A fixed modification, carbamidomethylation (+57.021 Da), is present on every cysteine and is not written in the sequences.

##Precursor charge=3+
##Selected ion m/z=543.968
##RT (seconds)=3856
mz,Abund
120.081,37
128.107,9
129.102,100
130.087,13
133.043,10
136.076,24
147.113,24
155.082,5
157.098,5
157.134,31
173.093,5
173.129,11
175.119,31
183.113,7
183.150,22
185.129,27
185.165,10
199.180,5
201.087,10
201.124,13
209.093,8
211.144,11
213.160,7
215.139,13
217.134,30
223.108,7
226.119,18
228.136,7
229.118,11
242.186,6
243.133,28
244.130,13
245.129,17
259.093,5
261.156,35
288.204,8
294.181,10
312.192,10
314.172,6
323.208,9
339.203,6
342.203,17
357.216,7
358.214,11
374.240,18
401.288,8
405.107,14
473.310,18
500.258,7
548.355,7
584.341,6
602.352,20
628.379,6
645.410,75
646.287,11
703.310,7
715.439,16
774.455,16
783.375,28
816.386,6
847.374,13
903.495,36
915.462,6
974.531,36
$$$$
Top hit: IKDECIGVIEVLNK (99%)
Theoretical neutral mass: 1628.8807 Da
Matched intensity: 30%
Cleavages seen: 10 of 13
Protein: Sigma-54 dependent transcriptional regulator, putative (TDE_2079, Q73KY8)
Location: 128-141
Organism: Treponema denticola
Precursor neutral mass: 1628.882 Da
Order not shown by the fragments: I1-K2, E4-C5, I6-G7
Peak annotations:
ion	m/z
y(1)-18	129.10
y(2)	261.16
y(1)	147.11
y(5)	602.35
y(3)	374.24
y(4)	473.31
y(6)	715.44
y(1)-17	130.09
y(2)-17	244.13
b(5)	646.29
imm C(cam)	133.04
b(3)	357.22
b(7)	816.39
b(3)-18	339.20
b(2)	242.19
b(8)	915.46
y(5)-18	584.34

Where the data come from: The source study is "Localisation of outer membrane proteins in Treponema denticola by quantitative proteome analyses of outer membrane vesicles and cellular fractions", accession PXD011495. The sample comes from Treponema denticola ATCC 35405. Experimental condition: strain: ATCC 35405. Enzyme: trypsin. Run on Q Exactive, fragmented with HCD.